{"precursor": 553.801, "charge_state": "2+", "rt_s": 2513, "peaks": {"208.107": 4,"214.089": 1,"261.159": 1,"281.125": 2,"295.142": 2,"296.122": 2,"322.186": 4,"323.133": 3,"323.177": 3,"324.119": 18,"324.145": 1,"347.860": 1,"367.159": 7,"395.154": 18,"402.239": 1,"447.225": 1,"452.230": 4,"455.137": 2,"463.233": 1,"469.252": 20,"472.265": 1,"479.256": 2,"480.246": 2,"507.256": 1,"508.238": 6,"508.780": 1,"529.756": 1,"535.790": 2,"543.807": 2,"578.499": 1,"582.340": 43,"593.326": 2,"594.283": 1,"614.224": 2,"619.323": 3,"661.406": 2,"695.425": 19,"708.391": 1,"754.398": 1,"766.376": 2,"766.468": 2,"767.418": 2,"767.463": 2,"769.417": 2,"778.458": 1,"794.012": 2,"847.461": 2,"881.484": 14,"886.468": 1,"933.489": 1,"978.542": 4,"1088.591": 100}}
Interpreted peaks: 322.186: y2 +FR, 469.252: y3 +F, 582.340: y4 +I, 695.425: y5 +L, 766.468: y6 +A, 881.484: y7 +D, 978.542: y8 +P, 452.230: y3-NH3, 208.107: b2-H2O, 323.133: b3-H2O, 324.119: b3-NH3, 395.154: b4-NH3, 507.256: b5-H2O, 508.238: b5-NH3, 767.418: b7-H2O, 261.159: internal IF, 295.142: internal FF
Top hit: QPDALIFFR (99%)
PTMs: none
Calculated mass: 1105.5920 Da
Matched intensity: 51%
Bond coverage: 7 of 8
Protein's organism: Caulobacter vibrioides
Precursor neutral mass: 1105.587 Da

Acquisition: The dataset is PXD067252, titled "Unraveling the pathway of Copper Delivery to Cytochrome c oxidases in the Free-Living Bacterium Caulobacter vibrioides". The sample was prepared from Caulobacter vibrioides NA1000. The study examines how Caulobacter vibrioides delivers copper to its aa3-type and cbb3-type cytochrome c oxidases, including the roles of the FixI ATPase, the PccA chaperone, CtaG and the outer membrane receptor TccA. Label-free proteomics compared whole-cell proteomes of wild type and Cu-trafficking or oxidase mutants, and of cells grown aerobically or microaerobically in PYE medium. Experimental condition: strain: NA1000; material: whole cells. Protease used: trypsin. The mass spectrometer used for acquisition was timsTOF Pro.